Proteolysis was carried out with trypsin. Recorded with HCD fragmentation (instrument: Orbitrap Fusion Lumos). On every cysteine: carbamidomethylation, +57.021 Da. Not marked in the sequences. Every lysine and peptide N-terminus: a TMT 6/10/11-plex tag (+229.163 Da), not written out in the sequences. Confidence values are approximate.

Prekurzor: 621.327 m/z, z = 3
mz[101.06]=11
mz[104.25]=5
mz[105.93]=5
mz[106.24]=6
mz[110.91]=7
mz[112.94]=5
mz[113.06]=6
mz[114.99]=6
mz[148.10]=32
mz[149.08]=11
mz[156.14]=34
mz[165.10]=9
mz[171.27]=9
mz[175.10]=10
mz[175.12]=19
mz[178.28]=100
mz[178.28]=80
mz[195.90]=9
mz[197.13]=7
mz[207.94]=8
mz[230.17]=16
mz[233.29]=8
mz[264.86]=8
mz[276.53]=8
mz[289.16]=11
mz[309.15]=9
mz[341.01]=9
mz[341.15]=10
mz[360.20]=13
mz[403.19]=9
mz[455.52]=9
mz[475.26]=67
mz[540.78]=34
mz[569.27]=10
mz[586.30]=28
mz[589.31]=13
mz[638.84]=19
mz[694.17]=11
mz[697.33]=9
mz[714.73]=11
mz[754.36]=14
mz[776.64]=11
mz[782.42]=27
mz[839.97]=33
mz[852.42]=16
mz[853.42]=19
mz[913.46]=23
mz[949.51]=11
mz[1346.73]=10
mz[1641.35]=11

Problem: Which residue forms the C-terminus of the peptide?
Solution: R (arginine).

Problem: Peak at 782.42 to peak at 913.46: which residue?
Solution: Observed difference: 131.04. Matching residue: methionine (M). Residue mass: 131.04.

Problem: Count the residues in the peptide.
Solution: 12 residues in total.

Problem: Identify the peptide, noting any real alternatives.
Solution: KSCDMPVPENAR
Confidence: 0.99

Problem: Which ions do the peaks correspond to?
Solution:
175.12 → y1 +R
360.20 → y3 +NA
586.30 → y5 +PE
782.42 → y7 +PV
913.46 → y8 +M
949.51 → b4
475.26 → b4++
540.78 → b5++ +M
589.31 → b6++ +P
638.84 → b7++ +V
569.27 → y5-NH3
341.15 → internal PEN
230.17 → intact tag

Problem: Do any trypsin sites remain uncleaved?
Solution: The count is 1, after K1.

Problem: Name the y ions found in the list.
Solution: y1, y3, y5, y7 and y8.